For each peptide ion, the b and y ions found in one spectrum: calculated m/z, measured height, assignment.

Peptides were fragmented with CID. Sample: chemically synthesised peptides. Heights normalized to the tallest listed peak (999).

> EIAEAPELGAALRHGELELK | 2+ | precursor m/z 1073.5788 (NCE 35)
BEGIN PEAKS
1000.53  999 <b19++>
943.98  948 <b18++>
852.48  639 <y16++>
1632.91  630 <y15>
816.96  576 <y15++>
853.43  506 <b8>
1293.73  449 <y12>
952.52  429 <y18++>
1406.81  282 <y13>
825.45  244 <y7>
1165.61  232 <b12>
1165.67  232 <y10>
981.49  231 <b10>
981.55  231 <y8>
1458.77  220 <b14>
688.39  218 <y6>
1321.71  210 <b13>
917.00  201 <y17++>
822.92  188 <b16++>
502.32  166 <y4>
1644.83  152 <b16>
703.91  151 <y13++>
879.46  141 <b17++>
1094.63  139 <y9>
1236.71  105 <y11>
1757.92  102 <b17>
1052.53  85 <b11>
1535.85  64 <y14>
514.25  60 <b5>
1703.94  56 <y16>
729.89  53 <b14++>
1515.79  50 <b15>
631.37  48 <y5>
1886.96  42 <b18>
910.45  41 <b9>
758.40  41 <b15++>
443.21  39 <b4>
740.35  37 <b7>
647.37  36 <y12++>
389.24  29 <y3>
583.34  25 <y10++>
1904.02  17 <y18>
768.43  14 <y14++>
1832.99  10 <y17>
661.36  5 <b13++>
END PEAKS

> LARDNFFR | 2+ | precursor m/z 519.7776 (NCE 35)
BEGIN PEAKS
583.30  999 <y4>
456.26  907 <b4>
864.44  633 <b7>
698.33  389 <y5>
717.37  367 <b6>
175.12  276 <y1>
359.19  191 <b6++>
341.23  132 <b3>
427.72  109 <y6++>
570.30  100 <b5>
322.19  97 <y2>
463.24  90 <y7++>
469.26  89 <y3>
185.13  54 <b2>
292.15  21 <y4++>
432.72  20 <b7++>
925.46  6 <y7>
854.43  4 <y6>
END PEAKS

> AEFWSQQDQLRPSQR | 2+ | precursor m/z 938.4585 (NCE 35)
BEGIN PEAKS
838.42  999 <y13++>
884.51  920 <y7>
487.26  460 <y4>
1389.65  325 <b11>
992.41  174 <b8>
442.76  147 <y7++>
1701.80  102 <b14>
902.94  86 <y14++>
756.45  61 <y6>
764.88  57 <y12++>
877.38  55 <b7>
534.23  52 <b4>
671.84  48 <y11++>
628.33  47 <y10++>
621.27  46 <b5>
749.33  44 <b6>
643.36  38 <y5>
348.16  36 <b3>
999.53  33 <y8>
851.40  31 <b14++>
1233.55  26 <b10>
1573.74  25 <b13>
1120.47  23 <b9>
564.30  18 <y9++>
390.21  15 <y3>
500.27  15 <y8++>
1675.83  14 <y13>
1342.68  14 <y11>
303.18  13 <y2>
695.33  10 <b11++>
1127.59  8 <y9>
787.37  7 <b13++>
1255.65  6 <y10>
1486.71  4 <b12>
END PEAKS